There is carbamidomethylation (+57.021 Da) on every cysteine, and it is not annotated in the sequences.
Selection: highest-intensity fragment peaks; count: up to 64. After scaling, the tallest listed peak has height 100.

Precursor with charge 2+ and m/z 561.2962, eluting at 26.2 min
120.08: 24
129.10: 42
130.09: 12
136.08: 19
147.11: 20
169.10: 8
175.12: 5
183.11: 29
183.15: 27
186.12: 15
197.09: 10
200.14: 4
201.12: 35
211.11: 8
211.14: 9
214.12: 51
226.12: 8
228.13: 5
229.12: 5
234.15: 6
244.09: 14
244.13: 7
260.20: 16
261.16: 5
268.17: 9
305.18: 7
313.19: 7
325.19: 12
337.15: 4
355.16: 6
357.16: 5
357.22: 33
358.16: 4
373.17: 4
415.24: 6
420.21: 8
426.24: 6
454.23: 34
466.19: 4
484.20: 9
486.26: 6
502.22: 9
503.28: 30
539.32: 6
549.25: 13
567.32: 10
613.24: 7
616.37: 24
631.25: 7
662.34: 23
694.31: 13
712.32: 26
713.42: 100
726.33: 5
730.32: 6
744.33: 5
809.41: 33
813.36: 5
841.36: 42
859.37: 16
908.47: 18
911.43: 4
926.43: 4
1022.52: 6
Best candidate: VNVFIEDASK - confident, 99%
PTMs: none
Precursor mass error: +1.3 ppm
Matched intensity: 31%
Backbone bonds with an ion: 9 of 9
Neutral mass: 1120.578 Da
Order not fixed by the main ion series: none
Interpreted peaks: 214.12 (b2), 129.10 (y1-H2O), 809.41 (y7), 120.08 (immonium F), 662.34 (y6), 147.11 (y1), 908.47 (y8), 186.12 (a2), 549.25 (y5), 130.09 (y1-NH3), 197.09 (b2-NH3), 420.21 (y4), 305.18 (y3), 313.19 (b3), 234.15 (y2), 1022.52 (y9)
Likely interfering peptide: EVEDKEEIPINELK, 3+, precursor 562.30. Ions: 229.12 (b2), 260.20 (y2), 358.16 (b3), 503.28 (y4), 616.37 (y5), 713.42 (y6), 730.32 (b6), 859.37 (b7)

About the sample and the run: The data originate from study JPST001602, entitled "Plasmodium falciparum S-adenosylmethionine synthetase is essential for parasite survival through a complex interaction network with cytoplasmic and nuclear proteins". Conditions of this sample: organism: Plasmodium falciparum; strain: NF54; extract: streptavidin pull-down of biotinylated proteins; method: nanoLC-MS/MS Orbitrap Exploris 480 DDA positive mode. The protease used was trypsin. Fragmentation was done with HCD.